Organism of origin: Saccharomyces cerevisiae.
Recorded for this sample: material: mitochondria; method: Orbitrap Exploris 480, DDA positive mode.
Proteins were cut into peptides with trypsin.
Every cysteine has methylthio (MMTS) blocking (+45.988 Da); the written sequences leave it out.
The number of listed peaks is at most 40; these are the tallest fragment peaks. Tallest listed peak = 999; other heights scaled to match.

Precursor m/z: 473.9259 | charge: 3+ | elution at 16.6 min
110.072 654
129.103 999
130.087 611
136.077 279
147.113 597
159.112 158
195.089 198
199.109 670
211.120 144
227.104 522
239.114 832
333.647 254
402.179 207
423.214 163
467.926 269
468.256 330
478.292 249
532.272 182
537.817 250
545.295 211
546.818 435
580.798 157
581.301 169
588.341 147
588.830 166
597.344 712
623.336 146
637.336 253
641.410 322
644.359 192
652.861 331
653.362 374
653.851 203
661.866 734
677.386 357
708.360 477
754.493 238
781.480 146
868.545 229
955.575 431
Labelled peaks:
147.113  y1
641.410  y5
754.493  y6
868.545  y7
955.575  y8
478.292  y8(2+)
546.818  y9(2+)
597.344  y10(2+)
661.866  y11(2+)
227.104  b2
333.647  b6(2+)
532.272  b9(2+)
580.798  b10(2+)
637.336  b11(2+)
129.103  y1-H2O
130.087  y1-NH3
537.817  y9-H2O(2+)
588.341  y10-H2O(2+)
588.830  y10-NH3(2+)
652.861  y11-H2O(2+)
653.362  y11-NH3(2+)
199.109  a2
467.926  precursor-H2O(3+)
468.256  precursor-NH3(3+)
211.120  internal TH-CO
239.114  internal TH
110.072  immonium H
581.301  b10(2+) iso1
Candidate sequences:
* PETHSNLQRPIK (confidence 99%)
Modified residues: none | Chemical formula: C61H102N20O19 | Backbone bonds with an ion: 10 of 11 | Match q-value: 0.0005 | Taxon: Saccharomyces cerevisiae | Measured neutral mass: 1418.756 Da | Peptide ends: one end was not made by the enzyme